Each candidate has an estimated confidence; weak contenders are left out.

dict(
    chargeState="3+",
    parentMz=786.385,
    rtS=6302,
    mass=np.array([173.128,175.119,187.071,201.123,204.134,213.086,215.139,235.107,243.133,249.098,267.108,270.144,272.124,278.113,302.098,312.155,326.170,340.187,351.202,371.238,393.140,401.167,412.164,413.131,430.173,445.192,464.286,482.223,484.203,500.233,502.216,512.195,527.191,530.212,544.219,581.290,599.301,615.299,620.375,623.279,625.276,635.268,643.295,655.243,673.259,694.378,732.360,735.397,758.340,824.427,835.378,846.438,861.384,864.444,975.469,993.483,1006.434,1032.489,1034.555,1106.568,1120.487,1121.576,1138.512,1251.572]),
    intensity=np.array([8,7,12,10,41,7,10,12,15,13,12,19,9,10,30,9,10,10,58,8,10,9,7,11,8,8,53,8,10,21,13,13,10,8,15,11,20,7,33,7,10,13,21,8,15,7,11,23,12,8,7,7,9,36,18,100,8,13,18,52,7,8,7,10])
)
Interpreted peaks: int. SI-CO at 173.128, int. SI at 201.123, y2+ at 204.134, int. IE-CO at 215.139, int. IE at 243.133, b3-H2O+ at 270.144, int. DGV at 272.124, int. YN at 278.113, int. EDG at 302.098, y3+ at 351.202, int. DYN at 393.140, int. EDGV at 401.167, int. TVED at 445.192, y4+ at 464.286, b5-H2O+ at 500.233, b6-H2O+ at 599.301, y6+ at 620.375, y7+ at 735.397, y8-H2O+ at 846.438, b8+ at 861.384, y8+ at 864.444, y9-H2O+ at 975.469, y9+ at 993.483, b9-H2O+ at 1006.434, y10+ at 1106.568, b10-H2O+ at 1120.487, b11+ at 1251.572
Match: SSIETVEDYNLIEEDGVLFGK - 99%
Calculated monoisotopic mass: 2356.1322 Da; Intensity explained: 62%

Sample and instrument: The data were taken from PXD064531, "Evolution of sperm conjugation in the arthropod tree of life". Sample details: organism: Cuerna striata; material: spermatostyles (pooled from several males); extract: SDS-PAGE gel slice, in-gel tryptic digest; fraction: gel slice 2. Cleaved with trypsin. Data acquired on Orbitrap Fusion Lumos.